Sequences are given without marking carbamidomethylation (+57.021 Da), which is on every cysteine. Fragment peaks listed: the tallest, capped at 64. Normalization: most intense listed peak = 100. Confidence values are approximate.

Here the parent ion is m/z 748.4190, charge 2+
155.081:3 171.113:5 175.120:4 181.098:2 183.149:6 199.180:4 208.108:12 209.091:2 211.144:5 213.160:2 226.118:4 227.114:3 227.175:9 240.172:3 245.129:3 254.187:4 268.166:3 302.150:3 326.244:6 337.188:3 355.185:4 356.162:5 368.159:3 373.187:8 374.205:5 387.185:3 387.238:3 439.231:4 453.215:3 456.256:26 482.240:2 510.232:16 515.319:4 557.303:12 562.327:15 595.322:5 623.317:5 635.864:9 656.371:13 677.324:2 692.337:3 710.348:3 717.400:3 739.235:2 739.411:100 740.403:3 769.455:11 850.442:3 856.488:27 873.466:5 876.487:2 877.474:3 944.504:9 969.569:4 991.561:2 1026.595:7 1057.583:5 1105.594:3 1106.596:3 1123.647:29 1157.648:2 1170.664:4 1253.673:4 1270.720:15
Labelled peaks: 175.120: y1 +R; 456.256: y4 +PPS; 557.303: y5 +T; 656.371: y6 +V; 769.455: y7 +L; 856.488: y8 +S; 969.569: y9 +L; 1026.595: y10 +G; 1123.647: y11 +P; 562.327: y11^2; 1270.720: y12 +F; 635.864: y12^2; 226.118: b2 +QP; 373.187: b3 +F; 439.231: y4-NH3; 208.108: b2-H2O; 209.091: b2-NH3; 356.162: b3-NH3; 453.215: b4-NH3; 510.232: b5-NH3; 623.317: b6-NH3; 710.348: b7-NH3; 739.411: precursor-H2O^2; 155.081: PG internal; 171.113: GL internal; 213.160: LV internal; 245.129: PF internal; 268.166: PGL internal; 302.150: FPG internal
Leading candidate: QPFPGLSLVTPPSR, confident
Theoretical neutral mass: 1494.8195 Da
Matched intensity: 73%
Backbone bonds with an ion: 10 of 13
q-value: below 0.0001
Protein: Nuclear pore complex protein (Nup107, G3GY25)
Location: 61-74
Organism: Cricetulus griseus
Neutral mass: 1494.823 Da
Residues whose order the peaks leave open: Q1-P2, P11-S13

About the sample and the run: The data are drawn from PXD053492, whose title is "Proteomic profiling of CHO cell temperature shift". The sample under study is from Cricetulus griseus. Enzymatic digestion was performed using trypsin. Spectra from Orbitrap Eclipse, fragmentation method HCD.